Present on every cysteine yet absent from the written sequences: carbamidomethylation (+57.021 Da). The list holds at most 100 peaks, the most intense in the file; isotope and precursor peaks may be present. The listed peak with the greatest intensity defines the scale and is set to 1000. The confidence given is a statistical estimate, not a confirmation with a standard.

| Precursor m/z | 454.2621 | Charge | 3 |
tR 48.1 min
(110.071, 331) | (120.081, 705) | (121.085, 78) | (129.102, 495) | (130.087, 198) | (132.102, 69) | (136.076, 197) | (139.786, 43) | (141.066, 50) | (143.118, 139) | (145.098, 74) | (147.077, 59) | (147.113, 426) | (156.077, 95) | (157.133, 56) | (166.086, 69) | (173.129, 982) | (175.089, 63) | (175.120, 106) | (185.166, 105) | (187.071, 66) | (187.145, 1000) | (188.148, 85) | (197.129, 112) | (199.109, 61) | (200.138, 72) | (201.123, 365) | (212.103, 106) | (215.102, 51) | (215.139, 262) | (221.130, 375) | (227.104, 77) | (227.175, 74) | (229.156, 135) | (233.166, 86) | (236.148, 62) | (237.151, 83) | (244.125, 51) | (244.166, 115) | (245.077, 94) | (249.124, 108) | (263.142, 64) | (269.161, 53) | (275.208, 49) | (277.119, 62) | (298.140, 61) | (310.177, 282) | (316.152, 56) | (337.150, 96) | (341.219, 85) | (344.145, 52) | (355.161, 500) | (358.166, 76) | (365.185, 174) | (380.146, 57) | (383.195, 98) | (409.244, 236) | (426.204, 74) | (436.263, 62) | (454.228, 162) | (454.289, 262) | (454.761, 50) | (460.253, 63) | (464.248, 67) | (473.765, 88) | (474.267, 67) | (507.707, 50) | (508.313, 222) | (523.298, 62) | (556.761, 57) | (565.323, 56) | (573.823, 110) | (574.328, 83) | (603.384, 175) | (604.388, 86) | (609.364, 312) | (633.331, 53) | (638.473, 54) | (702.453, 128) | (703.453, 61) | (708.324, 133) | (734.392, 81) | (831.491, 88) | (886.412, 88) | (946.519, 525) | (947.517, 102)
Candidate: TLTVDEVSQLKK
How sure: very high, 99%
PTMs: none | Molecular formula: C59H105N15O21 | Theoretical neutral mass: 1359.7609 Da | Precursor error: +2.6 ppm | Protein: L-lactate dehydrogenase B-B chain (ldhbb, Q6DGK2) | Measured neutral mass: 1359.764 Da | Residues the ladder does not order: T1-L2, S8-L10
Ions assigned:
187.145 → a2
946.519 → y8
129.102 → y1-H2O
147.113 → y1
215.139 → b2
130.087 → y1-NH3
603.384 → y5
702.453 → y6
197.129 → b2-H2O
573.823 → y10^2+
947.517 → y8 isotope
831.491 → y7
473.765 → y8^2+
604.388 → y5 isotope
188.148 → a2 isotope
574.328 → y10^2+ isotope
474.267 → y8^2+ isotope
523.298 → y9^2+
703.453 → y6 isotope
298.140 → internal TVD-H2O
316.152 → internal TVD
344.145 → internal VDE
275.208 → y2

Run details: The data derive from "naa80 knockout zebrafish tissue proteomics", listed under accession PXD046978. Organism of origin: Danio rerio. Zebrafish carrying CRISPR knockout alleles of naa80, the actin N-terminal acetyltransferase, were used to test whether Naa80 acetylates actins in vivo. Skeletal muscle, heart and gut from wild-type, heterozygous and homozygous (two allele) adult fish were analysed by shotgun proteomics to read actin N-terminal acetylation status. Tissue lysis in NP-40 buffer, reduction/alkylation, protein aggregation capture on magnetic beads, trypsin/LysC digestion, C18 desalting; nanoLC 50 cm C18, 195 min gradient, Orbitrap Exploris 480 DDA Top15 HCD. The sample: material: gut; genotype: wild type. The enzyme used for digestion was trypsin. Fragmentation was carried out by HCD, with Orbitrap Exploris 480 as the instrument.